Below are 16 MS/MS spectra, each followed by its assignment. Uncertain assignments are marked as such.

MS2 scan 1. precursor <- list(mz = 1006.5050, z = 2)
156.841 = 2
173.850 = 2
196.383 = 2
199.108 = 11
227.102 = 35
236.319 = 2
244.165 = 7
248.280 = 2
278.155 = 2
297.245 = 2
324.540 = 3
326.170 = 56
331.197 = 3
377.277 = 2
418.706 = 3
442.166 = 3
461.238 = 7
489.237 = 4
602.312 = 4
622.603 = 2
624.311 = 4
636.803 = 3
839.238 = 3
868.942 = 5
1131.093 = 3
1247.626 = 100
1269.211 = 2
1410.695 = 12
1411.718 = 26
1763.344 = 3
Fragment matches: 244.165 is y2, 331.197 is y3, 1247.626 is y12, 624.311 is y12^2, 1410.695 is y13, 602.312 is b5, 199.108 is internal-PE-28, 227.102 is internal-PE, 326.170 is internal-PEV, 489.237 is internal-PEVY
Sequences that fit: {"YLPEVYPEGFQGTSLSPK": 0.60}

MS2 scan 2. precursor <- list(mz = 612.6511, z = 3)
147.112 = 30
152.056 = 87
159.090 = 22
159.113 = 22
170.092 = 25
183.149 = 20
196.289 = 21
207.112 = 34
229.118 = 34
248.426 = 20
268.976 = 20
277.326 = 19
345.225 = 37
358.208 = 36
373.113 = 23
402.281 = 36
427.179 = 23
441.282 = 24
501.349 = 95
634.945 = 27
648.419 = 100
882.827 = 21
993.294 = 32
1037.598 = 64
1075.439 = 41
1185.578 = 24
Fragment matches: 147.112 is y1, 402.281 is y3, 501.349 is y4, 648.419 is y5, 1075.439 is b9
Sequences that fit: {"DEKEETIDDLFVVRK": 0.90}

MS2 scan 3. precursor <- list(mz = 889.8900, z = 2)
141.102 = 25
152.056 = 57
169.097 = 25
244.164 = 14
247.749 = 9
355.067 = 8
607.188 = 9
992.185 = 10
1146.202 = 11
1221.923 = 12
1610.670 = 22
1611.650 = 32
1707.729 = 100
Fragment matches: 244.164 is y2, 1610.670 is y15, 1707.729 is y16, 169.097 is b2, 141.102 is a2
Sequences that fit: {"APPTYDVDSGSDSDQPK": 0.60}

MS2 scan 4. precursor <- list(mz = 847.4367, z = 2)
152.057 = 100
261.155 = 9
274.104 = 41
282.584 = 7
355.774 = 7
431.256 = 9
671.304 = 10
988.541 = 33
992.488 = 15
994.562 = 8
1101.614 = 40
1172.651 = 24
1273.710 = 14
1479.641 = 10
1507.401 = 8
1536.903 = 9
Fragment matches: 261.155 is y3, 431.256 is y5, 988.541 is y10, 1101.614 is y11, 1172.651 is y12, 1273.710 is y13, 274.104 is b3
Sequences that fit: {"SADFTAIDLELSGLGGK": 0.90}

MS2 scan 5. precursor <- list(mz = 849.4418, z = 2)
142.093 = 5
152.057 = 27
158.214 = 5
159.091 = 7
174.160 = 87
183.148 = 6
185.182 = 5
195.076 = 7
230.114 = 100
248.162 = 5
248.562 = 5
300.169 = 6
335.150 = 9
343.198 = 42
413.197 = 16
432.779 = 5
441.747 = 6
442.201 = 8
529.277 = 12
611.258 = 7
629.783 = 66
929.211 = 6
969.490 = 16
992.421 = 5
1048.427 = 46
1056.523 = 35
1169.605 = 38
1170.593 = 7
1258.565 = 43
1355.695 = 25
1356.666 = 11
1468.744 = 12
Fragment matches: 248.162 is y2, 969.490 is y8, 1056.523 is y9, 1169.605 is y10, 1355.695 is y11, 230.114 is b2, 343.198 is b3, 529.277 is b4, 300.169 is internal-LW, 159.091 is Imm-W
Sequences that fit: {"TQLWLSYQTTEVTK": 0.90}

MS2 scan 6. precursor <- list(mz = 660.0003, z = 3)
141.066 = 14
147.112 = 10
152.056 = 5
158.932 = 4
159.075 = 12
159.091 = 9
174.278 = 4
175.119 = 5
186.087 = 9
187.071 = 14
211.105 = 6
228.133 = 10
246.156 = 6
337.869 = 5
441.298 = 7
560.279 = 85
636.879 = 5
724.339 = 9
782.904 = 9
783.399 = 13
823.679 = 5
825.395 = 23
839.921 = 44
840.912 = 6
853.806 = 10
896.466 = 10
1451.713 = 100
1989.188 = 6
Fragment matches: 147.112 is y1, 1451.713 is y12, 782.904 is y13^2, 839.921 is y14^2, 896.466 is y15^2, 187.071 is b2, 159.075 is a2, 186.087 is internal-GQ, 228.133 is internal-LN, 783.399 is y13^2 13C
Sequences that fit: {"GELNLSDEQVREYGQLK": 0.90}

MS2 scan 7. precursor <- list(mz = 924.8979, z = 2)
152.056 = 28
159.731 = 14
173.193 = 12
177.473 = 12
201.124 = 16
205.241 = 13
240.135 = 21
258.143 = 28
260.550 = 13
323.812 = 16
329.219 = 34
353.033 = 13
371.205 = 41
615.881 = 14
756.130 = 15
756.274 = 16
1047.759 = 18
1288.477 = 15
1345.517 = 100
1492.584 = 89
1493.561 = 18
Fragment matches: 371.205 is y3, 1345.517 is y12, 1492.584 is y13, 201.124 is b2, 258.143 is b3, 240.135 is b3-18
Sequences that fit: {"LSGVFGNDDDEDDVHSK": 0.90}

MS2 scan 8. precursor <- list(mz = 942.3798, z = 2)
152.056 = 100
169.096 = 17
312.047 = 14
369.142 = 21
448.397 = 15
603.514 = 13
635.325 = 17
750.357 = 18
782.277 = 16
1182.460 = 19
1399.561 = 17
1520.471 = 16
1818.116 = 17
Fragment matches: 635.325 is y6, 750.357 is y7, 1182.460 is y11, 169.096 is b2
Sequences that fit: {"APTTDSEDSDDDAAGFNR": 0.60}

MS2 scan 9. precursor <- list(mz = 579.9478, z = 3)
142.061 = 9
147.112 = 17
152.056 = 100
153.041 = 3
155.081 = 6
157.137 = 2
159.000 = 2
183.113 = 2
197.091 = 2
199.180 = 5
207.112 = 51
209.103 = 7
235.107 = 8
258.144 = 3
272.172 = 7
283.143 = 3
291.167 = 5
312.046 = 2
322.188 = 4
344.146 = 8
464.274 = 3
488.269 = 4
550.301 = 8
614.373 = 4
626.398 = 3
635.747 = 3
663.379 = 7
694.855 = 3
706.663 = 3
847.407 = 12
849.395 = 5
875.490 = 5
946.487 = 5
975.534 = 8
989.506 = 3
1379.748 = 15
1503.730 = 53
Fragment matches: 147.112 is y1, 291.167 is y3, 694.855 is y13^2, 1503.730 is y14, 235.107 is b2, 207.112 is a2
Sequences that fit: {"SFDDSTRDPIELAGSK": 0.90}

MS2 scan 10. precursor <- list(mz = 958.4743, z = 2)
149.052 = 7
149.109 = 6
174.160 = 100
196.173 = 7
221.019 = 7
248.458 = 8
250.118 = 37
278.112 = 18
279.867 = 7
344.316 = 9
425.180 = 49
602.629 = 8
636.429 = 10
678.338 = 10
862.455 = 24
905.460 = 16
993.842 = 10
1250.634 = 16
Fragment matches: 678.338 is y7, 905.460 is y9, 278.112 is b2, 425.180 is b3, 250.118 is a2
Sequences that fit: {"NYFLEGSSIVQTGTASNK": 0.60}

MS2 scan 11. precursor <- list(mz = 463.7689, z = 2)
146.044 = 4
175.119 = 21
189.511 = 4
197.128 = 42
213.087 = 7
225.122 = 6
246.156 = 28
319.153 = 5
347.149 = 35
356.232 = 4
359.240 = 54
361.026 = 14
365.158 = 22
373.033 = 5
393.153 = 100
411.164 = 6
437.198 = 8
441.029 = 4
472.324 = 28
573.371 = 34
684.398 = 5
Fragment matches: 175.119 is y1, 246.156 is y2, 359.240 is y3, 472.324 is y4, 573.371 is y5, 225.122 is b2, 684.398 is y6-18, 437.198 is b4-18, 197.128 is a2
Sequences that fit: {"(pyro)-QIETILAR": 0.99}

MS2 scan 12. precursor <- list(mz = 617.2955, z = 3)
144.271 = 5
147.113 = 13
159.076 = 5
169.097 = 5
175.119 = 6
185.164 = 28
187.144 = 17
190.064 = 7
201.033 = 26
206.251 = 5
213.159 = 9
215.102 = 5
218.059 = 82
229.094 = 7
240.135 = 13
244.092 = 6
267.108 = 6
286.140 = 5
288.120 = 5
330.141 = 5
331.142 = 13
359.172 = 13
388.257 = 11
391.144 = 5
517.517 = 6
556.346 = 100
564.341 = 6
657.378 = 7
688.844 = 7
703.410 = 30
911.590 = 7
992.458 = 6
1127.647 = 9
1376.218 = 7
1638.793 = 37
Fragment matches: 147.113 is y1, 388.257 is y4, 556.346 is y6, 703.410 is y7, 229.094 is b2, 330.141 is b3, 359.172 is internal-PFN
Sequences that fit: {"NNTPFNASDDAFPALGAK": 0.90}

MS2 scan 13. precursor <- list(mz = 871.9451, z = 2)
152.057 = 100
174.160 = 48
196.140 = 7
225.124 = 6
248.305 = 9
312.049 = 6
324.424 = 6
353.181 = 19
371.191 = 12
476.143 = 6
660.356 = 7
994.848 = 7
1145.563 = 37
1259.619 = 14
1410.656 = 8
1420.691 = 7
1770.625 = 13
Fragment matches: 1145.563 is y10, 1259.619 is y11, 371.191 is b3, 225.124 is b2-18, 353.181 is b3-18
Sequences that fit: {"EIQLNPTSENEVELK": 0.60}

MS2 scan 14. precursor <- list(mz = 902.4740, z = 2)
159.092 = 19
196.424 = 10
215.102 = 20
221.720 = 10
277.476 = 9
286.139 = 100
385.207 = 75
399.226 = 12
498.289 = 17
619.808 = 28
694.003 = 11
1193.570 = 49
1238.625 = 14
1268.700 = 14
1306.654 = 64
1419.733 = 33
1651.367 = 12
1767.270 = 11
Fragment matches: 1193.570 is y10, 1306.654 is y11, 1419.733 is y12, 215.102 is b2, 286.139 is b3, 385.207 is b4, 498.289 is b5
Sequences that fit: {"DVAVIIDEDAEQFVIK": 0.90}

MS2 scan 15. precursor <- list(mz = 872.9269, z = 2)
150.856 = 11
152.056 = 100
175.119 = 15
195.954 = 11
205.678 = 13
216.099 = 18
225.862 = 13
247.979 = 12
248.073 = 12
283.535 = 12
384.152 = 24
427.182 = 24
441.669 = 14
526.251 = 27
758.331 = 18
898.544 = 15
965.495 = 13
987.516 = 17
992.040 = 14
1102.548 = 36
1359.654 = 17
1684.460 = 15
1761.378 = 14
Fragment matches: 175.119 is y1, 987.516 is y9, 1102.548 is y10, 1359.654 is y12, 758.331 is b7
Sequences that fit: {"IGNTEQDISAANDQLR": 0.90}

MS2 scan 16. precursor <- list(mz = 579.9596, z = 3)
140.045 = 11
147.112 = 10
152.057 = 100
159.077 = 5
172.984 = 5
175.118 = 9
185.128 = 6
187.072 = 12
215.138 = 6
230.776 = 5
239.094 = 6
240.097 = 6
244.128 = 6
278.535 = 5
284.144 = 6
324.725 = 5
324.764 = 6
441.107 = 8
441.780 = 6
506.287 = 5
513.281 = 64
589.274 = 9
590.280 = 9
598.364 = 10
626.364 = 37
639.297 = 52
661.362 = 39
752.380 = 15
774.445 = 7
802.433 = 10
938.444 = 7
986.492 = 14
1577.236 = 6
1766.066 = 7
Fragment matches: 147.112 is y1, 639.297 is y5, 752.380 is y6, 938.444 is y8, 513.281 is b5, 626.364 is b6, 986.492 is b10, 598.364 is a6
Sequences that fit: {"RGEIGLSSGEIAEYEK": 0.90}

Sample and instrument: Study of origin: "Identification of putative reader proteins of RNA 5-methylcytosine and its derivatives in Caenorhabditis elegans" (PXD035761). This sample is of Caenorhabditis elegans origin. Peptides were produced with trypsin as the protease. The peptides were measured on Q Exactive. Charge deconvolution was applied to those fragments whose charge was readable.